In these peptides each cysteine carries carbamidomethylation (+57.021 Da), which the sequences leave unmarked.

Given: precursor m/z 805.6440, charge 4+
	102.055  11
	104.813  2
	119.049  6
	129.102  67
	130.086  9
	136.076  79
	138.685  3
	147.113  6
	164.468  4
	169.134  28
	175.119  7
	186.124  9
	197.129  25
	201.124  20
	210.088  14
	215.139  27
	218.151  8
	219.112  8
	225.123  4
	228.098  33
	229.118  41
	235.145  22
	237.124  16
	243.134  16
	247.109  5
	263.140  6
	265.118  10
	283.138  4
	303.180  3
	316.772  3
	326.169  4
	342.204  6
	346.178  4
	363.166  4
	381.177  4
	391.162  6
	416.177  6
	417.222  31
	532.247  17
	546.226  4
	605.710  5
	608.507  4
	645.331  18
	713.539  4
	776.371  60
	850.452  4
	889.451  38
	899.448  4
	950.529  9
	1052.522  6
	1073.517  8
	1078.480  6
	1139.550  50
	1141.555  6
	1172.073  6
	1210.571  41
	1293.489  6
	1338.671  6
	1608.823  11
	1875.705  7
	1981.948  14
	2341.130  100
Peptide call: GSTYVELEPVYGKEAEEKASYIMLDNQR 90%
Elemental formula: C141H219N35O49S; Calculated monoisotopic mass: 3218.5442 Da; Precursor error: +0.8 ppm; Share of listed intensity explained: 76%; Backbone bonds with an ion: 13 of 27; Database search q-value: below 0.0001; Observed mass: 3218.547 Da
Peak annotations: 175.119 -> y1+, 303.180 -> y2+, 417.222 -> y3+, 532.247 -> y4+, 645.331 -> y5+, 776.371 -> y6+, 889.451 -> y7+, 1052.522 -> y8+, 1139.550 -> y9+, 1210.571 -> y10+, 1338.671 -> y11+, 1981.948 -> y17+, 2341.130 -> y20+, 228.098 -> b3-H2O+, 391.162 -> b4-H2O+, 169.134 -> PV-CO internal, 186.124 -> GK internal, 197.129 -> PV internal, 201.124 -> VE-CO internal, 215.139 -> EL-CO internal, 225.123 -> EL-H2O internal, 229.118 -> VE internal, 235.145 -> YV-CO internal, 237.124 -> TY-CO internal, 243.134 -> EL internal, 247.109 -> TY-H2O internal, 263.140 -> YV internal, 265.118 -> TY internal, 326.169 -> EPV internal, 342.204 -> VEL internal, 102.055 -> immonium E, 136.076 -> immonium Y

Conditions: Recorded for this sample: material: cell pellet. Proteins were cut into peptides with trypsin. Mass spectrometer used: Q Exactive.